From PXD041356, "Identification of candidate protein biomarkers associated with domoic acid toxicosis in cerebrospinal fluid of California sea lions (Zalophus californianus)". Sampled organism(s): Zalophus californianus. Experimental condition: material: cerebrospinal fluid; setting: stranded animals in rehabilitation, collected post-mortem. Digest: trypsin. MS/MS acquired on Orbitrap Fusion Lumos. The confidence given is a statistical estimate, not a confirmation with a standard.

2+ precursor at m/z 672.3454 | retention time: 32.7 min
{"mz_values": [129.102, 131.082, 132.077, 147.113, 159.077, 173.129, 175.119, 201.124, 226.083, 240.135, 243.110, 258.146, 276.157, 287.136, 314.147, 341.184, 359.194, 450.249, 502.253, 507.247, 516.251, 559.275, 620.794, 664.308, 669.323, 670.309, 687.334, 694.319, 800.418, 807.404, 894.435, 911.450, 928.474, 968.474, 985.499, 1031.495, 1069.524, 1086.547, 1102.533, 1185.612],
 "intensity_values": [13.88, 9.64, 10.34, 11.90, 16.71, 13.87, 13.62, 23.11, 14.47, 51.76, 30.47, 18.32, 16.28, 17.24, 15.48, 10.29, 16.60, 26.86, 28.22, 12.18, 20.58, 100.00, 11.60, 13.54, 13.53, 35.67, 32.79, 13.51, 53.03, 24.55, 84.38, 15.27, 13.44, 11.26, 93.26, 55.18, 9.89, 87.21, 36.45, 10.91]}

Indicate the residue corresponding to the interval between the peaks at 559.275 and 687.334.
The step is 128.059; glutamine (Q) has residue mass 128.059 and matches it.

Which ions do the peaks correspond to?
147.113 y1 +K; 276.157 y2 +E; 502.253 y4 +PE; 559.275 y5 +G; 687.334 y6 +Q; 800.418 y7 +L; 928.474 y8 +Q; 985.499 y9 +G; 1086.547 y10 +T; 1185.612 y11 +V; 159.077 b2 +GT; 258.146 b3 +V; 359.194 b4 +T; 129.102 y1-H2O; 669.323 y6-H2O; 670.309 y6-NH3; 911.450 y8-NH3; 968.474 y9-NH3; 1069.524 y10-NH3; 240.135 b3-H2O; 341.184 b4-H2O; 131.082 a2; 173.129 int(TV-CO); 201.124 int(TV); 287.136 int(TGQ)

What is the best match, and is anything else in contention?
GTVTGQLQGPEEK
Probability correct: 99%
Could also be: -
Probable second peptide in the scan: NQAHSLEDFQR, charge 2, m/z 672.82; its peaks: 175.119 y1; 243.110 b2; 314.147 b3; 450.249 y3; 694.319 y5; 807.404 y6; 894.435 y7; 1031.495 y8; 1102.533 y9